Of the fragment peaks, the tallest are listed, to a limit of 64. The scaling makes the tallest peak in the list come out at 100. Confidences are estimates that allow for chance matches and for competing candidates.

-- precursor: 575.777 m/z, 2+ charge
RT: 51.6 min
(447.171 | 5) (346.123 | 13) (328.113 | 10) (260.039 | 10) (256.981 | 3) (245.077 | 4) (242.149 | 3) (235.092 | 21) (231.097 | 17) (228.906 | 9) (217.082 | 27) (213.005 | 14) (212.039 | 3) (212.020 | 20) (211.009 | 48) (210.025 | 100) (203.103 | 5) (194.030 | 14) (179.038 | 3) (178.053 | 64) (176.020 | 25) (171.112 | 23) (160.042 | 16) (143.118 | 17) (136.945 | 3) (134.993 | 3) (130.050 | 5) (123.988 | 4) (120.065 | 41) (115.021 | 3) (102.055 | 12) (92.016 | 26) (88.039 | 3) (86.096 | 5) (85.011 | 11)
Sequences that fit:
- VAATETITEDT (prob. 90%)
Elemental formula: C47H79N11O22 | Explained intensity: 29% | Cleavages seen: 4 of 10 | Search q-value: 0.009 | From protein: DNA-binding protein Ets97D (Ets97D, Q04688) | Residues: 454-464 | Neutral mass: 1149.539 Da | Order not shown by the fragments: V1-A2, T4-E9
Fragment ions:
mz,ion
86.096,Imm-L/I
88.039,Imm-D
102.055,y1-H2O+
120.065,y1+
143.118,a2+
171.112,b2+
217.082,y2-H2O+
235.092,y2+
242.149,b3+
346.123,y3-H2O+
447.171,y4-H2O+

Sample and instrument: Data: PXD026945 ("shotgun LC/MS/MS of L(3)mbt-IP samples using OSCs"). Source organism: Drosophila melanogaster. The sample: strain: ovarian somatic cells (OSC); material: nuclear extract; medium: Shields and Sang M3 insect medium with fly extract and FBS; extract: anti-L(3)mbt immunoprecipitate. The peptides result from digestion with trypsin. Measured on Q Exactive Plus (HCD).